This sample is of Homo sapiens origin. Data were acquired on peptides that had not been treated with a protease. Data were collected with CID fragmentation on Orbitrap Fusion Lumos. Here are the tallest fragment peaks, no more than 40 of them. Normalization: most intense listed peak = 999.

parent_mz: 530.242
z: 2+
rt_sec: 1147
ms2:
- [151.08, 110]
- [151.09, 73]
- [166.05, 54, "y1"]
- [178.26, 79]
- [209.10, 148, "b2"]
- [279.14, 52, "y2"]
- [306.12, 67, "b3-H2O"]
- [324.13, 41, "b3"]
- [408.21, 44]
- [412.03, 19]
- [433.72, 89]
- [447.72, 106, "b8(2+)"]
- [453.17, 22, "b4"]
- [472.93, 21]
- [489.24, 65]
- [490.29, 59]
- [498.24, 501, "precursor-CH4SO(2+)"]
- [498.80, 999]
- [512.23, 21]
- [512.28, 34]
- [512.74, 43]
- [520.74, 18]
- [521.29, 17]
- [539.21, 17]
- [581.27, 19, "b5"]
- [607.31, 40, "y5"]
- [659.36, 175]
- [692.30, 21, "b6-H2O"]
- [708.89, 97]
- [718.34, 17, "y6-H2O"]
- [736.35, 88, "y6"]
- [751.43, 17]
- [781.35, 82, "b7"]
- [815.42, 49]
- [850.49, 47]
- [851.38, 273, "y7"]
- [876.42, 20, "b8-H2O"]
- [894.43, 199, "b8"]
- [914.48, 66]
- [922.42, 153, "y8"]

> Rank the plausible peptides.
#1 HADEKEALM(ox), probability 0.99

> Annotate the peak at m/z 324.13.
The ion b3 accounts for m/z 324.13: the first 3 residues (HAD), charge 1+.

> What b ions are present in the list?
b2, b3, b4, b5, b7 and b8.

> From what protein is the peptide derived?
Macrophage colony-stimulating factor 1 receptor (CSF1R, P07333), residues 623 to 631.